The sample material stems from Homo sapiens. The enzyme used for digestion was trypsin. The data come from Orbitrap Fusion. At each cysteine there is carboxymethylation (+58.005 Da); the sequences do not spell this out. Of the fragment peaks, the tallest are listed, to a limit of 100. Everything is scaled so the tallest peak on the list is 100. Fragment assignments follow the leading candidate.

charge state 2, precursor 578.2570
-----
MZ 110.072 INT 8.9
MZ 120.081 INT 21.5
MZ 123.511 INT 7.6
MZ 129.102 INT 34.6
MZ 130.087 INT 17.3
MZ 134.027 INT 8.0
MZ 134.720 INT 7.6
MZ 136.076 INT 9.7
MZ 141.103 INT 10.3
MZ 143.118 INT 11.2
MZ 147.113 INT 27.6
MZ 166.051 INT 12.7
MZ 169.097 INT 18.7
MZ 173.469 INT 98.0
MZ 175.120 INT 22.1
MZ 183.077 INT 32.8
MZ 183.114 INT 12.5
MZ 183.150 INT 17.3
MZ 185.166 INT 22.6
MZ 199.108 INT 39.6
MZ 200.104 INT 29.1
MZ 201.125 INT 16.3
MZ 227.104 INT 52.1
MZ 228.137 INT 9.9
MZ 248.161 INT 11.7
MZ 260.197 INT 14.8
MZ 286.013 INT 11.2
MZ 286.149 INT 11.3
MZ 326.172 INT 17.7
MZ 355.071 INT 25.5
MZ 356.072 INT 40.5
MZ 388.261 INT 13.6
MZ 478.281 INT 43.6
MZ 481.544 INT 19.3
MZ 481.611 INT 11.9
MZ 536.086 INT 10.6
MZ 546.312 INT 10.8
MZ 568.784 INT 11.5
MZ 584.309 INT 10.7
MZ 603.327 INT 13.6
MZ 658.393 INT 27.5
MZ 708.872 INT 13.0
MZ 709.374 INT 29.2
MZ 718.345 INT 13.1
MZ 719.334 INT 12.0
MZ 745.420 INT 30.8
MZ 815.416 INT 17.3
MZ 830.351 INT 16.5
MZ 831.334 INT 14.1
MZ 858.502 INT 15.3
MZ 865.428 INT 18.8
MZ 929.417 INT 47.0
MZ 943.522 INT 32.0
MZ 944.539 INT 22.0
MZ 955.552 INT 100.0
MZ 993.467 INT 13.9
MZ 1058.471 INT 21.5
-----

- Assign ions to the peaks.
  120.081 [imm F], 129.102 [y1-H2O], 130.087 [y1-NH3], 147.113 [y1], 199.108 [a2], 227.104 [b2], 248.161 [y2], 326.172 [b3], 830.351 [y6], 929.417 [y7], 1058.471 [y8]

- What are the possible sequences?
  PEVCCFITK (confidence 0.99)

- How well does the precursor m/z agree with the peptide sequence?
  Since the calculated m/z is 578.2567, the error works out to +0.6 ppm.

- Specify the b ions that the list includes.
  b2 and b3.